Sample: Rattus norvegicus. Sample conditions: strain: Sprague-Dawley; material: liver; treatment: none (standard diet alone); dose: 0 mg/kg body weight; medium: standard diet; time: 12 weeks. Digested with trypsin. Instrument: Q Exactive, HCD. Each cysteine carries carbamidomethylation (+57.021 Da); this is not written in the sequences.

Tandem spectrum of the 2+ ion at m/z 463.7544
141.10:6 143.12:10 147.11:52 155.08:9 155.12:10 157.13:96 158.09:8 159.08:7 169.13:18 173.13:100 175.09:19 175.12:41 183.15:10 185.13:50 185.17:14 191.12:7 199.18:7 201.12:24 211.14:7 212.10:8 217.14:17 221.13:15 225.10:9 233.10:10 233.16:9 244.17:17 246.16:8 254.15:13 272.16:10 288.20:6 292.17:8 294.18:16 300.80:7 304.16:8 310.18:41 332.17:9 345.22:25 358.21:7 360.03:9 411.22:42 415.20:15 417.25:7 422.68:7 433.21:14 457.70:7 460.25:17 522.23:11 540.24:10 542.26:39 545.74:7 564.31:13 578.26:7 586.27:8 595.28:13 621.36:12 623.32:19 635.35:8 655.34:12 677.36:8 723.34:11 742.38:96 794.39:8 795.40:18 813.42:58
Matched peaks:
| m/z | ion |
|---|---|
| 173.13 | internal SL-CO |
| 157.13 | a2 |
| 742.38 | y6 |
| 813.42 | y7 |
| 147.11 | y1 |
| 185.13 | b2 |
| 411.22 | y3 |
| 310.18 | y2 |
| 542.26 | y4 |
| 201.12 | internal SL |
| 795.40 | y7-H2O |
| 244.17 | a3 |
| 433.21 | internal SLMT |
| 254.15 | b3-H2O |
| 655.34 | y5 |
| 272.16 | b3 |
| 233.10 | internal MT |
| 332.17 | internal SLM |
| 292.17 | y2-H2O |
| 159.08 | internal AS |
Leading candidate: LASLMTYK
Conf.: very strong, 99%
Runners-up: n/a
Modifications: none
Monoisotopic mass: 925.4943 Da
Intensity explained: 59%
Backbone bonds with an ion: 7 of 7
From protein: Glutamate dehydrogenase 1, mitochondrial (Glud1, P10860)
Taxon: Rattus norvegicus
Observed mass: 925.494 Da
Order not shown by the fragments: none